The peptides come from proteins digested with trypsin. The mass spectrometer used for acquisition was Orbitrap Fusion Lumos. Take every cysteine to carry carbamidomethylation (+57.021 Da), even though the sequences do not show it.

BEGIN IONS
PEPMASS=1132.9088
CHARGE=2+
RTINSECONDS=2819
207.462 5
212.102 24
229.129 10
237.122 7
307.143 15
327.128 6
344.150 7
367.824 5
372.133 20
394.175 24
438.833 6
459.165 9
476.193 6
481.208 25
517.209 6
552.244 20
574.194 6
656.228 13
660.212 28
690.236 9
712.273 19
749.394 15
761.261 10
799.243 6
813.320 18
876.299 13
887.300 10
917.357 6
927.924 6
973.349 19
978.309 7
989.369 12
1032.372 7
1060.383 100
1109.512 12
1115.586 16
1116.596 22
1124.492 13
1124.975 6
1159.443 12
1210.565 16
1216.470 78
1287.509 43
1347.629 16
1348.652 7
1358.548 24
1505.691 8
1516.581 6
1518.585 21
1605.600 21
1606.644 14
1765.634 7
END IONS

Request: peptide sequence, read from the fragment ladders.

Precursor (2+) at m/z 1132.9088: neutral mass 2263.803 Da.

From the C-terminus, the y series, with water plus one proton (19.018) as its origin:
y2 307.143: +288.125 = a gap that fits C(+57.02) + K (order open)
y3 394.175: +87.032 = S
y4 481.208: +87.033 = S
y5 552.244: +71.036 = A
y6 712.273: +160.029 = C(+57.02)
y7 813.320: +101.047 = T
y8 973.349: +160.029 = C(+57.02)
y9 1060.383: +87.034 = S
y10 1159.443: +99.060 = V
y11 1216.470: +57.027 = G
y12 1287.509: +71.039 = A
y13 1358.548: +71.039 = A
y14 1518.585: +160.037 = C(+57.02)
y15 1605.600: +87.015 = S
y16 1765.634: +160.034 = C(+57.02)
Remainder from the last y ion to MH+: 499.18 = residues left unassigned

b series (read from the N-terminus; start 1.007, a proton):
b ion 660.212: +659.205 = residues left unassigned
b ion 978.309: +318.097 = residues left unassigned

Putting the steps together: <gap 499.18>CSCAAGVSCTCASS<gap 288.125>. This is not a full sequence.

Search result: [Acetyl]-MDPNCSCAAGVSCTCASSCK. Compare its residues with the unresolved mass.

[Acetyl]-MDPN weighs 499.174, for the gap of 499.18.
C[Carbamidomethyl]K weighs 288.126, for the gap of 288.125.
The whole peptide comes to 2263.809 Da, against 2263.803 measured.

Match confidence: 99%
Fragment ions: 1060.38 [y9], 1216.47 [y11], 1287.51 [y12], 660.21 [b5], 481.21 [y4], 394.18 [y3], 1358.55 [y13], 212.10 [int PN], 1605.60 [y15], 1518.59 [y14], 372.13 [int PNC], 552.24 [y5], 973.35 [y8], 712.27 [y6], 813.32 [y7], 307.14 [y2], 1159.44 [y10], 690.24 [int PNCSCA], 459.17 [int PNCS], 1765.63 [y16], 978.31 [b8], 327.13 [int DPN]